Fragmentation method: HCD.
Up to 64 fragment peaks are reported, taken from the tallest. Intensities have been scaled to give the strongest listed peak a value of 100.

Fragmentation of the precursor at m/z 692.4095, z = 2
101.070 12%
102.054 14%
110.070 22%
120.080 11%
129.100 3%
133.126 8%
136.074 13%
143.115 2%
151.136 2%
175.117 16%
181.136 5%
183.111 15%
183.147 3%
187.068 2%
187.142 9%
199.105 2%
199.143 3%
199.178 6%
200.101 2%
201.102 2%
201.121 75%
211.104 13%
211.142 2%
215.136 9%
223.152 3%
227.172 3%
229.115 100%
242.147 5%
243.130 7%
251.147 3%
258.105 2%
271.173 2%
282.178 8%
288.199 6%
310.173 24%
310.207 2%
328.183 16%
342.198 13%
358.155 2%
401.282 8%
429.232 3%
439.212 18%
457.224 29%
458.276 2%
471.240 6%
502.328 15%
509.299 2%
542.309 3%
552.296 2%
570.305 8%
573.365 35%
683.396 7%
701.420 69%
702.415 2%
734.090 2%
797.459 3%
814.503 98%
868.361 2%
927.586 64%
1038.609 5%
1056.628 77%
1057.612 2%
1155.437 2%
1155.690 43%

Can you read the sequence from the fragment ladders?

The precursor appears at m/z 692.4095 with charge 2+; its neutral mass is 1382.804 Da.

Reading from the C-terminal end, the y series starts at water plus a proton (19.018):
y1 175.117: +156.099 = R
y2 288.199: +113.082 = L/I
y3 401.282: +113.083 = L/I
y4 502.328: +101.046 = T
y5 573.365: +71.037 = A
y6 701.420: +128.055 = Q
y7 814.503: +113.083 = L/I
y8 927.586: +113.083 = L/I
y9 1056.628: +129.042 = E
y10 1155.690: +99.062 = V
Beyond the last y ion, up to the whole peptide (MH+): 228.12 = perhaps D + L/I, or E + V (order unknown)

The b-ion series, read from the N-terminus, with a start of 1.007 (one proton):
b2 229.115: +228.108 = perhaps D + L/I, or E + V, or M + P (order unknown)
b3 328.183: +99.068 = V
b4 457.224: +129.041 = E
b5 570.305: +113.081 = L/I

These steps get as far as <228.108>VELLQATLLR, leaving the gaps open. Each L may be isoleucine.

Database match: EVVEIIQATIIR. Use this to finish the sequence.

228.108: EV, 228.111 by calculation
Total: 1382.813 Da calculated, 1382.804 Da from the precursor.

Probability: 0.99
Peak annotations: b2 (229.12), y7 (814.50), y9 (1056.63), a2 (201.12), y6 (701.42), y8 (927.59), y10 (1155.69), y5 (573.37), b4 (457.22), b3-18 (310.17), b4-18 (439.21), b3 (328.18), y1 (175.12), y4 (502.33), a1 (102.05), b2-18 (211.10), internal VEI (342.20), immonium Q (101.07), internal TI (215.14), internal TI-28 (187.14), y3 (401.28), b5 (570.31), internal EI (243.13), y2 (288.20), internal II-28 (199.18), internal IQ (242.15), y9-18 (1038.61), internal VV (199.14), a4 (429.23), a5 (542.31), internal II (227.17), y2-17 (271.17), internal QA (200.10), b5-18 (552.30)